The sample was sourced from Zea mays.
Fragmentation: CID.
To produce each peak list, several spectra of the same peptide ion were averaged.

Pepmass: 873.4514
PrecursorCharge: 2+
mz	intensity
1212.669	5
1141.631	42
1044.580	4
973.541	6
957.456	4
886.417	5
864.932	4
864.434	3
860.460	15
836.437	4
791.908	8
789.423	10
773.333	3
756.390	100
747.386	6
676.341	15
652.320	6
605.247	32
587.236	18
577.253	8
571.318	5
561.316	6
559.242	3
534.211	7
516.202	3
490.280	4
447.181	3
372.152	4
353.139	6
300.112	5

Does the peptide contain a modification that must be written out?
Yes, it bears deamidation on N12.

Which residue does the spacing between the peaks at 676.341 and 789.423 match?
A residue mass of 113.084, that of leucine or isoleucine (L/I), matches the observed gap of 113.082.

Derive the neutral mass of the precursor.
Multiplying (m/z − 1.00728) by 2 gives a neutral mass of 1744.888 Da.

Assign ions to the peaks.
y4 (490.280), y5 +A (561.316), y6 +N(deam) (676.341), y7 +I (789.423), y8 +A (860.460), y9 +L (973.541), y10 +A (1044.580), y11 +P (1141.631), y11^2 (571.318), y12 +A (1212.669), y15^2 +PDS (756.390), y16^2 +A (791.908), b4 (447.181), b5 +S (534.211), b6 +A (605.247), b8 +PA (773.333), b9 +L (886.417), b10 +A (957.456), y15-18^2 (747.386), b5-18 (516.202), b6-18 (587.236), a6 (577.253), precursor-18^2 (864.434), precursor-17^2 (864.932), internal-PDS (300.112)

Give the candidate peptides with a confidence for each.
{"YAPDSAPALAIN(deam)ATIEK": "99%"}

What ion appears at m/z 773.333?
At m/z 773.333: b8, corresponding to the first 8 residues (YAPDSAPA), charge 1+.

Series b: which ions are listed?
b4, b5, b6, b8, b9 and b10.